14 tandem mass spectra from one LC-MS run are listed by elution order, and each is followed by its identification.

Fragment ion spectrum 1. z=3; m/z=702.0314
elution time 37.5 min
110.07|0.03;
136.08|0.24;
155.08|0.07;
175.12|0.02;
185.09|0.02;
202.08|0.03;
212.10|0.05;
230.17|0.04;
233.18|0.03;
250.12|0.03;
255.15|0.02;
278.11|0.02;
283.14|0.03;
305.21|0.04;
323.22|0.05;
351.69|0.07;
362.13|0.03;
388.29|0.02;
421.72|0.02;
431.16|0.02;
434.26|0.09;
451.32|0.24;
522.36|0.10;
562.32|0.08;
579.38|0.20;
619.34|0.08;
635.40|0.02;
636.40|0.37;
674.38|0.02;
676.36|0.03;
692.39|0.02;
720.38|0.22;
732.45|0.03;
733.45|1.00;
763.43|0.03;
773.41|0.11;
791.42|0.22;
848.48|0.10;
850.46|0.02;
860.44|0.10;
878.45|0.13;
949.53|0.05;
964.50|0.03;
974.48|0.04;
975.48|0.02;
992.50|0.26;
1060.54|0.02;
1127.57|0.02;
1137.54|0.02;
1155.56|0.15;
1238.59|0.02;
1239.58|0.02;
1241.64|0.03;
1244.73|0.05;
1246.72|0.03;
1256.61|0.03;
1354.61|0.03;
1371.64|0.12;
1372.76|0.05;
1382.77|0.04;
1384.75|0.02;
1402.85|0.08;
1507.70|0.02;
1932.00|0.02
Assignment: [TMTpro]-EQGTASNYTDPGGAK[TMTpro]
Reliability: confident, 99%
Alternatives: none found
Ions assigned: 451.32 [y1] | 522.36 [y2] | 579.38 [y3] | 636.40 [y4] | 733.45 [y5] | 848.48 [y6] | 949.53 [y7] | 434.26 [b1] | 562.32 [b2] | 619.34 [b3] | 720.38 [b4] | 791.42 [b5] | 878.45 [b6] | 992.50 [b7] | 1155.56 [b8] | 1256.61 [b9] | 1371.64 [b10] | 773.41 [b5-18] | 860.44 [b6-18] | 974.48 [b7-18] | 975.48 [b7-17] | 1137.54 [b8-18] | 1238.59 [b9-18] | 1239.58 [b9-17] | 1354.61 [b10-17] | 1507.70 [b12-18] | 692.39 [a4] | 763.43 [a5] | 850.46 [a6] | 964.50 [a7] | 1127.57 [a8] | 155.08 [internal PG] | 202.08 [internal SN] | 212.10 [internal PGG] | 250.12 [internal NY-28] | 278.11 [internal NY] | 283.14 [internal PGGA] | 136.08 [immonium Y] | 305.21 [whole tag]

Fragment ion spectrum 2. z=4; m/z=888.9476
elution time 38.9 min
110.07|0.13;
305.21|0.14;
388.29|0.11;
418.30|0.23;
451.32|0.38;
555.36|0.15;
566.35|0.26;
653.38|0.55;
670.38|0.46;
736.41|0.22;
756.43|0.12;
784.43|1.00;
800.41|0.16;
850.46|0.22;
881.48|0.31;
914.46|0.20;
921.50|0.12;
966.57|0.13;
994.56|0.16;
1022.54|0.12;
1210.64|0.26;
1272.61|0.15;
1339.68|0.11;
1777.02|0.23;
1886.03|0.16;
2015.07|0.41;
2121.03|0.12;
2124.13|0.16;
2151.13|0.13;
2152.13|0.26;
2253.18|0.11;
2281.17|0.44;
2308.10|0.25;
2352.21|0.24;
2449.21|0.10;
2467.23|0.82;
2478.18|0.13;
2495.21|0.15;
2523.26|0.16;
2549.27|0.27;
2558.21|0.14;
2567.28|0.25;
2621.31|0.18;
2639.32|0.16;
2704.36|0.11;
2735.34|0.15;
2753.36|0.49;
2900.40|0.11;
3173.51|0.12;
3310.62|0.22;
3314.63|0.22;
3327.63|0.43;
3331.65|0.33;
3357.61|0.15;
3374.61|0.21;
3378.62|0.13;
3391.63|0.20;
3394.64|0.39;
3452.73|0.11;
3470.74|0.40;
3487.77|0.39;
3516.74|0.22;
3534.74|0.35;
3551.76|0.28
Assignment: [TMTpro]-LHDNPLTDENK[TMTpro]EHEADTANM[Oxidation]SDK[TMTpro]
Reliability: confident, 99%
Alternatives: none found
Ions assigned: 451.32 [y1] | 566.35 [y2] | 653.38 [y3] | 800.41 [y4] | 914.46 [y5] | 1272.61 [y9] | 418.30 [b1] | 555.36 [b2] | 670.38 [b3] | 784.43 [b4] | 881.48 [b5] | 994.56 [b6] | 1210.64 [b8] | 1339.68 [b9] | 1886.03 [b11] | 2015.07 [b12] | 2152.13 [b13] | 2281.17 [b14] | 2352.21 [b15] | 2467.23 [b16] | 2639.32 [b18] | 2753.36 [b19] | 2900.40 [b20] | 736.41 [y4-64] | 850.46 [y5-64] | 921.50 [y6-64] | 1022.54 [y7-64] | 2495.21 [y17-64] | 2449.21 [b16-18] | 2621.31 [b18-18] | 2735.34 [b19-18] | 756.43 [a4] | 966.57 [a6] | 2124.13 [a13] | 2253.18 [a14] | 110.07 [immonium H] | 305.21 [whole tag]

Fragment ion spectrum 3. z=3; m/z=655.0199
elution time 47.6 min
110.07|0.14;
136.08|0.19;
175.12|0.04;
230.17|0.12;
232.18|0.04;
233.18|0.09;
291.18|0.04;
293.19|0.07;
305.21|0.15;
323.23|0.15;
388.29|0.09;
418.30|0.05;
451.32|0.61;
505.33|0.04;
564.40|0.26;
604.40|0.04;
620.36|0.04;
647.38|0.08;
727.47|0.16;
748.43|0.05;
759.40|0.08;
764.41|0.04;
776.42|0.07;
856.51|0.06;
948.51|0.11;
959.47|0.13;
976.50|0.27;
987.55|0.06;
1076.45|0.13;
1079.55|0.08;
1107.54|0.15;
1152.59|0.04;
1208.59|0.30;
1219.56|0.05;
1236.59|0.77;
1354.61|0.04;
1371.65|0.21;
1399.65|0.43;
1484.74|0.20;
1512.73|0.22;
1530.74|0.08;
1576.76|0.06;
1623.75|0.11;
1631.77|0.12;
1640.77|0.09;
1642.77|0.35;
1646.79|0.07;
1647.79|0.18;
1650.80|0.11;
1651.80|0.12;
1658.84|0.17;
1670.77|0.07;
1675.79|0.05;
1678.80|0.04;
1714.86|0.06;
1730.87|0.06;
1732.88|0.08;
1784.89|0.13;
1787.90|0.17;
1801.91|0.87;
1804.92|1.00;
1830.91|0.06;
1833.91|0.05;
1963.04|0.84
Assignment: [TMTpro]-ARDEAEMEYLK[TMTpro]
Reliability: confident, 99%
Alternatives: none found
Ions assigned: 451.32 [y1] | 564.40 [y2] | 727.47 [y3] | 856.51 [y4] | 987.55 [y5] | 647.38 [b3] | 776.42 [b4] | 976.50 [b6] | 1107.54 [b7] | 1236.59 [b8] | 1399.65 [b9] | 1512.73 [b10] | 759.40 [b4-17] | 959.47 [b6-17] | 1219.56 [b8-17] | 748.43 [a4] | 948.51 [a6] | 1079.55 [a7] | 1208.59 [a8] | 1371.65 [a9] | 1484.74 [a10] | 1963.04 [p] | 136.08 [immonium Y] | 305.21 [whole tag]

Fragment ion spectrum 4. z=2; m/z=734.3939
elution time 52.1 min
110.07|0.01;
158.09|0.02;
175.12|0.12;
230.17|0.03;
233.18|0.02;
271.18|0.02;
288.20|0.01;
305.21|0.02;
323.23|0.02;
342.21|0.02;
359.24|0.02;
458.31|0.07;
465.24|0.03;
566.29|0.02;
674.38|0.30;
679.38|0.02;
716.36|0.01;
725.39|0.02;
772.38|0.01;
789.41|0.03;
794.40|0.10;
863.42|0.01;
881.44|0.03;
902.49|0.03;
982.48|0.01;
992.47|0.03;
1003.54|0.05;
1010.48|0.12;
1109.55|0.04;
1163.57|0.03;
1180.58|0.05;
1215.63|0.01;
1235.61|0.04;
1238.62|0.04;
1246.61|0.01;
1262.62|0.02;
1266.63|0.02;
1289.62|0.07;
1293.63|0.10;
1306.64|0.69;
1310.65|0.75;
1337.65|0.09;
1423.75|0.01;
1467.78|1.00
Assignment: [TMTpro]-C[Carbamidomethyl]TLDSEVALR
Reliability: confident, 99%
Alternatives: none found
Ions assigned: 175.12 [y1] | 288.20 [y2] | 359.24 [y3] | 458.31 [y4] | 674.38 [y6] | 789.41 [y7] | 902.49 [y8] | 1003.54 [y9] | 465.24 [b1] | 566.29 [b2] | 679.38 [b3] | 794.40 [b4] | 881.44 [b5] | 1010.48 [b6] | 1109.55 [b7] | 1180.58 [b8] | 158.09 [y1-17] | 271.18 [y2-17] | 342.21 [y3-17] | 772.38 [y7-17] | 863.42 [b5-18] | 992.47 [b6-18] | 982.48 [a6] | 725.39 [p-18^2] | 1467.78 [p] | 305.21 [whole tag]

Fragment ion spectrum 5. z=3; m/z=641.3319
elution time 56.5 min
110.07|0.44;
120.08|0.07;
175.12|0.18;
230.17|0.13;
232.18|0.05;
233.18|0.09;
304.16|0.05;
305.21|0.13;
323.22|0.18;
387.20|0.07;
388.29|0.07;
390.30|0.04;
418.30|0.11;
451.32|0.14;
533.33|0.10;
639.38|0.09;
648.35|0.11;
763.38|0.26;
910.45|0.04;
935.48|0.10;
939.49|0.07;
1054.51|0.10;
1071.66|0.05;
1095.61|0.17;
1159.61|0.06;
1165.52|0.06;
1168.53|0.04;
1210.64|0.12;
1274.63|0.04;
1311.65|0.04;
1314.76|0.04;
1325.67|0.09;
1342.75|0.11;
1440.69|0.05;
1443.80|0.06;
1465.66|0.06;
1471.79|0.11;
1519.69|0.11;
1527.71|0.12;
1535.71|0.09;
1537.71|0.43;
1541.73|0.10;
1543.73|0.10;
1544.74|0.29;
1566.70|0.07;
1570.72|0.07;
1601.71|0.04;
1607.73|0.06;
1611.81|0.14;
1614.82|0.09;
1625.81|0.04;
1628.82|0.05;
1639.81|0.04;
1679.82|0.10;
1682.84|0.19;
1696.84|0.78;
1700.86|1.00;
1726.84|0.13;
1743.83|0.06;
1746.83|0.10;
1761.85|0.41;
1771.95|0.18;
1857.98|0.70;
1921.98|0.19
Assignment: [TMTpro]-LDDDFK[TMTpro]EM[Oxidation]ER
Reliability: fairly confident, 90%
Alternatives: none found
Ions assigned: 175.12 [y1] | 304.16 [y2] | 1159.61 [y6] | 1274.63 [y7] | 418.30 [b1] | 533.33 [b2] | 648.35 [b3] | 763.38 [b4] | 910.45 [b5] | 1342.75 [b6] | 1471.79 [b7] | 387.20 [y3-64] | 1095.61 [y6-64] | 1210.64 [y7-64] | 1325.67 [y8-64] | 1440.69 [y9-64] | 390.30 [a1] | 1314.76 [a6] | 1443.80 [a7] | 1921.98 [p] | 120.08 [immonium F] | 305.21 [whole tag]

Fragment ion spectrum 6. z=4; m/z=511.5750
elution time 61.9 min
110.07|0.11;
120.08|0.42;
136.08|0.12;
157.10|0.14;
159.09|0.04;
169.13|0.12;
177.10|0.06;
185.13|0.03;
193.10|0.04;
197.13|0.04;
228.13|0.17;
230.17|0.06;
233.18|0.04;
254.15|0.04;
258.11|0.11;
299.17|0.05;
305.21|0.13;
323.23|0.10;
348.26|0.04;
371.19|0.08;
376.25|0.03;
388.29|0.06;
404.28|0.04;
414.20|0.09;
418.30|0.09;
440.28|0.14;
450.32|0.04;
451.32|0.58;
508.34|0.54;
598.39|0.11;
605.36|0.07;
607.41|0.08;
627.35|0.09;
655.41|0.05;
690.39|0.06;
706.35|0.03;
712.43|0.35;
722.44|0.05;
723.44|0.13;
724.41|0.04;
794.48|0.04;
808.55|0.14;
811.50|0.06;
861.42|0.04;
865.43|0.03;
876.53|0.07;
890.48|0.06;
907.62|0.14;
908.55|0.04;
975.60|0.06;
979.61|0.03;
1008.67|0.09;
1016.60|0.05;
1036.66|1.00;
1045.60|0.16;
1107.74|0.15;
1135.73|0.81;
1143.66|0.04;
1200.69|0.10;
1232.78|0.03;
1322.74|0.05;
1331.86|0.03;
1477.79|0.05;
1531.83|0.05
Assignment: [TMTpro]-AK[TMTpro]VEVPVGGFK[TMTpro]
Reliability: confident, 99%
Alternatives: none found
Ions assigned: 451.32 [y1] | 598.39 [y2] | 655.41 [y3] | 712.43 [y4] | 811.50 [y5] | 908.55 [y6] | 376.25 [b1] | 808.55 [b2] | 907.62 [b3] | 1036.66 [b4] | 1135.73 [b5] | 1232.78 [b6] | 1331.86 [b7] | 794.48 [y5-17] | 348.26 [a1] | 1008.67 [a4] | 1107.74 [a5] | 157.10 [internal VG] | 169.13 [internal VP-28] | 197.13 [internal VP] | 254.15 [internal PVG] | 120.08 [immonium F] | 305.21 [whole tag]

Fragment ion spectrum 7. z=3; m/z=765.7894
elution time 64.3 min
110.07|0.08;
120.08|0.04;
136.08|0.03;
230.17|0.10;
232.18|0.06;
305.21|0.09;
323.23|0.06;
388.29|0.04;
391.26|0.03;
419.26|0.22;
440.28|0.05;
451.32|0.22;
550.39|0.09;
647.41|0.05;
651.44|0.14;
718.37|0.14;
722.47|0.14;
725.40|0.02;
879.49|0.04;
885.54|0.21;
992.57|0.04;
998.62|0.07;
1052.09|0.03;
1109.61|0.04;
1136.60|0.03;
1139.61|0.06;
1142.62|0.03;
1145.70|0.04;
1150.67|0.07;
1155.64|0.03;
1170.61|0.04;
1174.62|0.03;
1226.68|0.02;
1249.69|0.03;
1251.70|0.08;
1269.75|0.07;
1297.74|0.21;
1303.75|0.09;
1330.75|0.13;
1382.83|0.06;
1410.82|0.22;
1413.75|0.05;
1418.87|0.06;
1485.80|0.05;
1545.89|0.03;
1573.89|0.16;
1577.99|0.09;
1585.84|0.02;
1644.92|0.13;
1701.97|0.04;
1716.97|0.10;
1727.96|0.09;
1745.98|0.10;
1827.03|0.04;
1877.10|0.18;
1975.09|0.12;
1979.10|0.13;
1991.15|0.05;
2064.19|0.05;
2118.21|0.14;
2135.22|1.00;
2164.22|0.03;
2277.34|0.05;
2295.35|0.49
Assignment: [TMTpro]-NPSDK[TMTpro]FIYATVK[TMTpro]
Reliability: confident, 99%
Alternatives: none found
Ions assigned: 451.32 [y1] | 550.39 [y2] | 651.44 [y3] | 722.47 [y4] | 885.54 [y5] | 998.62 [y6] | 1145.70 [y7] | 1577.99 [y8] | 1877.10 [y11] | 419.26 [b1] | 718.37 [b4] | 1150.67 [b5] | 1297.74 [b6] | 1410.82 [b7] | 1573.89 [b8] | 1644.92 [b9] | 1745.98 [b10] | 1727.96 [b10-18] | 1827.03 [b11-18] | 391.26 [a1] | 1269.75 [a6] | 1382.83 [a7] | 1545.89 [a8] | 2295.35 [p] | 879.49 [internal PSDK[TMTpro]F] | 992.57 [internal PSDK[TMTpro]FI] | 120.08 [immonium F] | 136.08 [immonium Y] | 305.21 [whole tag]

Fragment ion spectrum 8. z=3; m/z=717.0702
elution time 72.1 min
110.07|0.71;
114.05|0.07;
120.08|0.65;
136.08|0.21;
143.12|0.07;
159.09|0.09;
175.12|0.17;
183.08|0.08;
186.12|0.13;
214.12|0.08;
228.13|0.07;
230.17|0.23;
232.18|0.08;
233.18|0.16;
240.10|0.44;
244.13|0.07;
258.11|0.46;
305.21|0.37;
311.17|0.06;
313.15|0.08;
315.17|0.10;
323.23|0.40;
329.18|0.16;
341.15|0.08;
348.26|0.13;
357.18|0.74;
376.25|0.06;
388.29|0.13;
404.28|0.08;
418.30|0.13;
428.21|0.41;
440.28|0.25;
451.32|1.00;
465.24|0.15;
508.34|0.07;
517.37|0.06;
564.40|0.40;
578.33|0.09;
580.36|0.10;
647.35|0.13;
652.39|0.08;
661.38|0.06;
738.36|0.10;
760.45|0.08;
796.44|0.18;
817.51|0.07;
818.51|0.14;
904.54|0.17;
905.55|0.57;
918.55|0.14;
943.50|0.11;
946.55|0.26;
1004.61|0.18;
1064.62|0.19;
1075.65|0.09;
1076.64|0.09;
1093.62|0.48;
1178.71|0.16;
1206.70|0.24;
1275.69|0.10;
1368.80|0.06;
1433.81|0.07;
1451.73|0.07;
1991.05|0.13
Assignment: [TMTpro]-RPVSAMFIFSEEK[TMTpro]
Reliability: confident, 99%
Alternatives: none found
Ions assigned: 451.32 [y1] | 580.36 [y2] | 796.44 [y4] | 943.50 [y5] | 946.55 [b6] | 1093.62 [b7] | 1206.70 [b8] | 918.55 [a6] | 1178.71 [a8] | 120.08 [immonium F] | 305.21 [whole tag]

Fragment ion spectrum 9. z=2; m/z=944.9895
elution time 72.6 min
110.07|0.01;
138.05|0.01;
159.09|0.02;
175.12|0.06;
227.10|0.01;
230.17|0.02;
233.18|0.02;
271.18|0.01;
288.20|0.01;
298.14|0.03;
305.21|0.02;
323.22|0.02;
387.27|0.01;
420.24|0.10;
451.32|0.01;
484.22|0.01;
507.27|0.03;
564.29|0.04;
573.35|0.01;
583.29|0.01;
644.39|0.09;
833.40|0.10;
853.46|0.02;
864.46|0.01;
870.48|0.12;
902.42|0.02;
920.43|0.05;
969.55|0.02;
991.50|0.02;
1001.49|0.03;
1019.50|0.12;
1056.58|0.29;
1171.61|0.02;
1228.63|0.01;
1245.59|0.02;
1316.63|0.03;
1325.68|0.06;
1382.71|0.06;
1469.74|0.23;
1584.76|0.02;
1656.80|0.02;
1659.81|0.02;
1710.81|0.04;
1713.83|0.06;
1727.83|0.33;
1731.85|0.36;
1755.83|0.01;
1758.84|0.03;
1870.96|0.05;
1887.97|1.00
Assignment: [TMTpro]-DSGPGDSVPEAWVIR
Reliability: confident, 99%
Alternatives: none found
Ions assigned: 175.12 [y1] | 288.20 [y2] | 387.27 [y3] | 573.35 [y4] | 644.39 [y5] | 870.48 [y7] | 969.55 [y8] | 1056.58 [y9] | 1171.61 [y10] | 1228.63 [y11] | 1325.68 [y12] | 1382.71 [y13] | 1469.74 [y14] | 420.24 [b1] | 507.27 [b2] | 564.29 [b3] | 833.40 [b6] | 920.43 [b7] | 1019.50 [b8] | 1245.59 [b10] | 1316.63 [b11] | 271.18 [y2-17] | 853.46 [y7-17] | 902.42 [b7-18] | 1001.49 [b8-18] | 991.50 [a8] | 227.10 [internal PE] | 298.14 [internal PEA] | 484.22 [internal PEAW] | 583.29 [internal PEAWV] | 159.09 [immonium W] | 305.21 [whole tag]

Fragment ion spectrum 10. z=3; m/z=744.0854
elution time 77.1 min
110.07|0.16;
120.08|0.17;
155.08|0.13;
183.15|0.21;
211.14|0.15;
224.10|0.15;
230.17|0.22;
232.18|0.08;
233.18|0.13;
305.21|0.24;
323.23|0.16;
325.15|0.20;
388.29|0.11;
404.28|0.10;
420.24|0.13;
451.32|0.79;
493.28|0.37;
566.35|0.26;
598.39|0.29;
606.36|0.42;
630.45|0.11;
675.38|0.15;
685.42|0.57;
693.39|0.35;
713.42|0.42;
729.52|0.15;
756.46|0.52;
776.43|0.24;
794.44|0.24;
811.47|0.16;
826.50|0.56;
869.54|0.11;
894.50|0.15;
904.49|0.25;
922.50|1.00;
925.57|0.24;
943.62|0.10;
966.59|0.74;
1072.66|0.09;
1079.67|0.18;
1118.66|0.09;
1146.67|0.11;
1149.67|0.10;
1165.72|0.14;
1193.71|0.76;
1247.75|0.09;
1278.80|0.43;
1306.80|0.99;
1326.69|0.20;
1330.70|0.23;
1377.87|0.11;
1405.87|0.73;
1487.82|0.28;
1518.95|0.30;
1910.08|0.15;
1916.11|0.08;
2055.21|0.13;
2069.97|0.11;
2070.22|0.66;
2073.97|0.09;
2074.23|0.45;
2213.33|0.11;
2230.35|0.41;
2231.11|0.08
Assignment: [TMTpro]-GMISTQPGSTPLASFK[TMTpro]
Reliability: confident, 99%
Alternatives: none found
Ions assigned: 451.32 [y1] | 598.39 [y2] | 685.42 [y3] | 756.46 [y4] | 869.54 [y5] | 966.59 [y6] | 493.28 [b2] | 606.36 [b3] | 693.39 [b4] | 794.44 [b5] | 922.50 [b6] | 675.38 [b4-18] | 776.43 [b5-18] | 904.49 [b6-18] | 894.50 [a6] | 120.08 [immonium F] | 305.21 [whole tag]

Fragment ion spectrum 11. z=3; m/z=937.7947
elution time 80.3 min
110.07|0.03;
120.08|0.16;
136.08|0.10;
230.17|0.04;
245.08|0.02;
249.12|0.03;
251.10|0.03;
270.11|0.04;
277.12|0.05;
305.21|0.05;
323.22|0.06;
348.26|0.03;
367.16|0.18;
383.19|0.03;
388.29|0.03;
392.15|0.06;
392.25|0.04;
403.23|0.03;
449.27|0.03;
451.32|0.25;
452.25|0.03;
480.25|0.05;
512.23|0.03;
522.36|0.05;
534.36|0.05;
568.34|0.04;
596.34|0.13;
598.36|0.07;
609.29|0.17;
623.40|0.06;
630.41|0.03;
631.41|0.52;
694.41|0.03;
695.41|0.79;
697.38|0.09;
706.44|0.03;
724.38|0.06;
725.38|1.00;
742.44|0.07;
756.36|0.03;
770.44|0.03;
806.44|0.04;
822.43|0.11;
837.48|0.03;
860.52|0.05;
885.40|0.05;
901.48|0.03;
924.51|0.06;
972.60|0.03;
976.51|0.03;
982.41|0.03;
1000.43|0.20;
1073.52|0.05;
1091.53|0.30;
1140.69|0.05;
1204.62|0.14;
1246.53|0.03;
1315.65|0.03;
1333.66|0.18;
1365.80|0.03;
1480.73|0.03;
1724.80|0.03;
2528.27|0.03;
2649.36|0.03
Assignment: [TMTpro]-SGFEPPGDIEFEDYTQPM[Oxidation]K[TMTpro]
Reliability: confident, 99%
Alternatives: none found
Ions assigned: 451.32 [y1] | 598.36 [y2] | 695.41 [y3] | 924.51 [y5] | 392.25 [b1] | 449.27 [b2] | 596.34 [b3] | 725.38 [b4] | 822.43 [b5] | 976.51 [b7] | 1091.53 [b8] | 1204.62 [b9] | 1333.66 [b10] | 1480.73 [b11] | 1724.80 [b13] | 534.36 [y2-64] | 631.41 [y3-64] | 806.44 [y4-17] | 860.52 [y5-64] | 901.48 [b6-18] | 1073.52 [b8-18] | 1315.65 [b10-18] | 568.34 [a3] | 697.38 [a4] | 245.08 [internal ED] | 249.12 [internal FE-28] | 270.11 [internal PGD] | 277.12 [internal FE] | 367.16 [internal PPGD] | 383.19 [internal PGDI] | 392.15 [internal FED] | 480.25 [internal PPGDI] | 512.23 [internal PGDIE] | 609.29 [internal PPGDIE] | 120.08 [immonium F] | 136.08 [immonium Y] | 305.21 [whole tag]

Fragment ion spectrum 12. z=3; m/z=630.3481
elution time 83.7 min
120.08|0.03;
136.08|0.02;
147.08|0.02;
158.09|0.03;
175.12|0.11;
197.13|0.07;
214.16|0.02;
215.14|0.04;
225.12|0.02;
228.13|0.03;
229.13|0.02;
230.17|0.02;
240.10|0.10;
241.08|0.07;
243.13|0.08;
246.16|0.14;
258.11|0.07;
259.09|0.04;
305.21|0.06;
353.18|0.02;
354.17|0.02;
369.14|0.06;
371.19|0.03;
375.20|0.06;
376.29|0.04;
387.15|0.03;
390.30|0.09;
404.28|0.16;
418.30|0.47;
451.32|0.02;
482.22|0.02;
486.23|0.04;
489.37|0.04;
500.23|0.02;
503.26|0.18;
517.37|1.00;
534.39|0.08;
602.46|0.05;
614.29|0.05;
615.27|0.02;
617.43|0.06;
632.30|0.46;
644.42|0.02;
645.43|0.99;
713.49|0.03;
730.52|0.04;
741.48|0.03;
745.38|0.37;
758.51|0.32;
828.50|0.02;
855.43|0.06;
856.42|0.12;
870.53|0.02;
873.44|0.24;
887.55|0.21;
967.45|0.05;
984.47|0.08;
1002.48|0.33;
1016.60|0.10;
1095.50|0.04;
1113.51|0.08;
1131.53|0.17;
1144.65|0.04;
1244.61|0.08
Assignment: [TMTpro]-IVQLEEQIEQEAR
Reliability: confident, 99%
Alternatives: none found
Ions assigned: 175.12 [y1] | 246.16 [y2] | 375.20 [y3] | 503.26 [y4] | 632.30 [y5] | 745.38 [y6] | 873.44 [y7] | 1002.48 [y8] | 1131.53 [y9] | 1244.61 [y10] | 418.30 [b1] | 517.37 [b2] | 645.43 [b3] | 758.51 [b4] | 887.55 [b5] | 1016.60 [b6] | 1144.65 [b7] | 158.09 [y1-17] | 229.13 [y2-17] | 486.23 [y4-17] | 614.29 [y5-18] | 615.27 [y5-17] | 855.43 [y7-18] | 856.42 [y7-17] | 984.47 [y8-18] | 1113.51 [y9-18] | 741.48 [b4-17] | 870.53 [b5-17] | 390.30 [a1] | 489.37 [a2] | 617.43 [a3] | 730.52 [a4] | 215.14 [internal LE-28] | 225.12 [internal LE-18] | 228.13 [internal VQ] | 240.10 [internal EQ-18] | 241.08 [internal EE-18] | 243.13 [internal LE] | 258.11 [internal EQ] | 259.09 [internal EE] | 353.18 [internal QLE-18] | 369.14 [internal EEQ-18] | 371.19 [internal QLE] | 387.15 [internal EEQ] | 500.23 [internal QLEE] | 305.21 [whole tag]

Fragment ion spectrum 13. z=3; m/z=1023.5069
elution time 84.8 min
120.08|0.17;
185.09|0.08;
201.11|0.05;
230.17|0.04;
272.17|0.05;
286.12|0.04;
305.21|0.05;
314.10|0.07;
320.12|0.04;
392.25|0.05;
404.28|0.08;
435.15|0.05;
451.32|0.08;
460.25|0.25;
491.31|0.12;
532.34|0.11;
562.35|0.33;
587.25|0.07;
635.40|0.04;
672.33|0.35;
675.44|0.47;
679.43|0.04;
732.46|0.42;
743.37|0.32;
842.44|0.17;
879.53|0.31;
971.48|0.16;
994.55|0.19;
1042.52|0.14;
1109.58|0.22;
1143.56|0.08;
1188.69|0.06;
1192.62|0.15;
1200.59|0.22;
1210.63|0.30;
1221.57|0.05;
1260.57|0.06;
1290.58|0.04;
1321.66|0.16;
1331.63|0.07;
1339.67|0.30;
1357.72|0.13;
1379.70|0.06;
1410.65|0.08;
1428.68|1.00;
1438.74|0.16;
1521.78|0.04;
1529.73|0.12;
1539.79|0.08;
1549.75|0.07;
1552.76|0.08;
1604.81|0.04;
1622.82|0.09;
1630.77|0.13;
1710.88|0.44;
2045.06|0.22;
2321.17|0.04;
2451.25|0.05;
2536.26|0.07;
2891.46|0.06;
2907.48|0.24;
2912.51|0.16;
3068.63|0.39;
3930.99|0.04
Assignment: [TMTpro]-SVALGFDDTEVTTPMGTAEVAPDTSPR
Reliability: confident, 99%
Alternatives: none found
Ions assigned: 272.17 [y2] | 460.25 [y4] | 672.33 [y6] | 743.37 [y7] | 842.44 [y8] | 971.48 [y9] | 1042.52 [y10] | 1143.56 [y11] | 1200.59 [y12] | 1331.63 [y13] | 1428.68 [y14] | 1529.73 [y15] | 1630.77 [y16] | 392.25 [b1] | 491.31 [b2] | 562.35 [b3] | 675.44 [b4] | 732.46 [b5] | 879.53 [b6] | 994.55 [b7] | 1109.58 [b8] | 1210.63 [b9] | 1339.67 [b10] | 1438.74 [b11] | 1539.79 [b12] | 1192.62 [b9-18] | 1321.66 [b10-18] | 1521.78 [b12-18] | 1622.82 [b13-18] | 185.09 [internal SP] | 286.12 [internal PMG] | 320.12 [internal GFD] | 435.15 [internal GFDD] | 587.25 [internal PMGTAE] | 120.08 [immonium F] | 305.21 [whole tag]

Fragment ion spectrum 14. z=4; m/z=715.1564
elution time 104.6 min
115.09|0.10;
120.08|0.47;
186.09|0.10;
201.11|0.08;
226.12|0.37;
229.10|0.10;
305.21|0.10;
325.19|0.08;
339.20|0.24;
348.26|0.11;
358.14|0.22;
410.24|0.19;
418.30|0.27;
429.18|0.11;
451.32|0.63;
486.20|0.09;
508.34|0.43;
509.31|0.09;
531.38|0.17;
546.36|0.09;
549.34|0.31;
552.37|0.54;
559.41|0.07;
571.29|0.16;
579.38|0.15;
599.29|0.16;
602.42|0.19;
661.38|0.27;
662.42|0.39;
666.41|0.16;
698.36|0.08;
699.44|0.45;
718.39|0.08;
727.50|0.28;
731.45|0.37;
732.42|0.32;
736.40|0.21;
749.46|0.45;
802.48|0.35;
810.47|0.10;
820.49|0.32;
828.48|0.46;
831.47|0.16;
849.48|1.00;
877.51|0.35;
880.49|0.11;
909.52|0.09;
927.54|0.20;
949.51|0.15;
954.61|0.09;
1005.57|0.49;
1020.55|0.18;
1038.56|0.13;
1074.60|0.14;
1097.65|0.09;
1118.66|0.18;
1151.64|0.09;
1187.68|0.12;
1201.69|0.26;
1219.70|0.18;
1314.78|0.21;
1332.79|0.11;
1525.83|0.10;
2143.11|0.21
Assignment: [TMTpro]-LMISAGQLTLPMEAGLVEFTK[TMTpro]
Reliability: confident, 99%
Alternatives: none found
Ions assigned: 451.32 [y1] | 552.37 [y2] | 699.44 [y3] | 828.48 [y4] | 927.54 [y5] | 1097.65 [y7] | 1525.83 [y11] | 418.30 [b1] | 549.34 [b2] | 662.42 [b3] | 749.46 [b4] | 820.49 [b5] | 877.51 [b6] | 1005.57 [b7] | 1118.66 [b8] | 1219.70 [b9] | 1332.79 [b10] | 810.47 [y4-18] | 731.45 [b4-18] | 802.48 [b5-18] | 1201.69 [b9-18] | 1314.78 [b10-18] | 186.09 [internal GQ] | 201.11 [internal PM-28] | 229.10 [internal PM] | 358.14 [internal PME] | 429.18 [internal PMEA] | 486.20 [internal PMEAG] | 599.29 [internal PMEAGL] | 120.08 [immonium F] | 305.21 [whole tag]

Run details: Sample from Rattus norvegicus. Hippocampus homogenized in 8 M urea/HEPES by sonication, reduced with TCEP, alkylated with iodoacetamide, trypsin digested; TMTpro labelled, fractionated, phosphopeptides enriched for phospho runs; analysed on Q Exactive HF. Digestion enzyme: trypsin. Mass spectrometer: Q Exactive HF.